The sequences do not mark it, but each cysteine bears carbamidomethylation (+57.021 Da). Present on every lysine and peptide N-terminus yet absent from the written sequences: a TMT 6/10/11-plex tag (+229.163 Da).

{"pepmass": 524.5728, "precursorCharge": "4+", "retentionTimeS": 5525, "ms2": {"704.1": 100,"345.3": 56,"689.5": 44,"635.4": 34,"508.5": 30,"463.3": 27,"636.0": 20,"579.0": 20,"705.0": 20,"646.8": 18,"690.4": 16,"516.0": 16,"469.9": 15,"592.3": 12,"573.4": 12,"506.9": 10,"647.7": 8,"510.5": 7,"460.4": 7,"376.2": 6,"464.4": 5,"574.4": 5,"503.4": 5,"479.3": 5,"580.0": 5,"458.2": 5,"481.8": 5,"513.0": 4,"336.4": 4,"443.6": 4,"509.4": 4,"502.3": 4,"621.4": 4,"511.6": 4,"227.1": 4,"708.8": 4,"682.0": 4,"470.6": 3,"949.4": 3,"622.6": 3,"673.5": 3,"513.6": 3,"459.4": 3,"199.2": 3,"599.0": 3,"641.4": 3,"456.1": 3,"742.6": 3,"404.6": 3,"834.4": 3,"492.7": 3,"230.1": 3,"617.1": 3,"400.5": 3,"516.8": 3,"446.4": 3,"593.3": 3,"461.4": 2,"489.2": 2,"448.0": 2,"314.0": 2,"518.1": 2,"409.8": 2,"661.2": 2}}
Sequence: IDDLIKLHPESK [0.99]
Formula: C87[13C]12H166N19[15N]3O26; Theoretical neutral mass: 2094.2657 Da; Mass error: -1.7 ppm; Share of listed intensity explained: 61%; Cleavages seen: 8 of 11; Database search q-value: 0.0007; Protein's organism: Homo sapiens; Neutral mass: 2094.262 Da; Order not shown by the fragments: I1-D2, L4-K6
What each peak is:
* 376.2 = y1+
* 463.3 = y2+
* 592.3 = y3+
* 689.5 = y4+
* 345.3 = y4++
* 508.5 = y9+++
* 458.2 = b2+
* 573.4 = b3+
* 579.0 = b6++
* 635.4 = b7++
* 704.1 = b8++
* 469.9 = b8+++
* 464.4 = y2+ M+1
* 593.3 = y3+ M+1
* 690.4 = y4+ M+1

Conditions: Organism: Homo sapiens. Sample details: fraction: 18. Digestion: trypsin. Fragmentation by CID; spectra measured on Orbitrap Fusion Lumos. Fragment masses are of low resolution, good to about 0.5 m/z.